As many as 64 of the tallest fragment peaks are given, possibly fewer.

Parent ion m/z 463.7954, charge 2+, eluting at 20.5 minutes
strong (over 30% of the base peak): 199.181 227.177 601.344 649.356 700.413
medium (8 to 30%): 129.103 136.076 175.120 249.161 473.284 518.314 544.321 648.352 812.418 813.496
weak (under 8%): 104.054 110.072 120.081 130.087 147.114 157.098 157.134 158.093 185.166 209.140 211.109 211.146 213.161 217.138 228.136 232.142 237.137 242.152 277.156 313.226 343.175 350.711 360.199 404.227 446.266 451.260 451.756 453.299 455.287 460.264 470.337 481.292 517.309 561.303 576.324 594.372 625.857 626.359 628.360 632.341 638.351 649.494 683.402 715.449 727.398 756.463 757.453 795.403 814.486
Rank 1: LLVGALQGR (confident)
PTMs: none
Chemical formula: C41H75N13O11
Monoisotopic mass: 925.5709 Da
Precursor mass error: +5.8 ppm
Matched intensity: 60%
Bond coverage: 8 of 8
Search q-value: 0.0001
Protein match: Cobyrinate a,c-diamide synthase (cbiA, A0A8S0W6P4)
Protein positions: 53-61
Neutral mass: 925.576 Da
Matched peaks:
mz,ion
129.103,int. VG-28
157.098,int. VG
158.093,y1-17
175.120,y1
185.166,int. LV-28
199.181,a2
213.161,int. LV
227.177,b2
228.136,int. VGA
232.142,y2
242.152,int. LQ
343.175,y3-17
350.711,y7(2+)
360.199,y3
473.284,y4
544.321,y5
601.344,y6
700.413,y7
813.496,y8
Probable co-eluting peptide: RPNLIYAGESIR/3 at m/z 463.60, with b4 481.292, y5 561.303, b5 594.372, y6 632.341, y7 795.403

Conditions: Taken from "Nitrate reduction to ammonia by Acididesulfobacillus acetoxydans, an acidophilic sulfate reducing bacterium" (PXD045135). The biological source of the sample is Acididesulfobacillus acetoxydans. Sample details: strain: DSM 29876; material: cells; medium: anoxic basal medium with glycerol and yeast extract; time: mid-exponential phase; treatment: sulfate as electron acceptor (20 mM sulfate). The protein sample was treated with trypsin for digestion. Data were collected with HCD fragmentation on Orbitrap Exploris 480.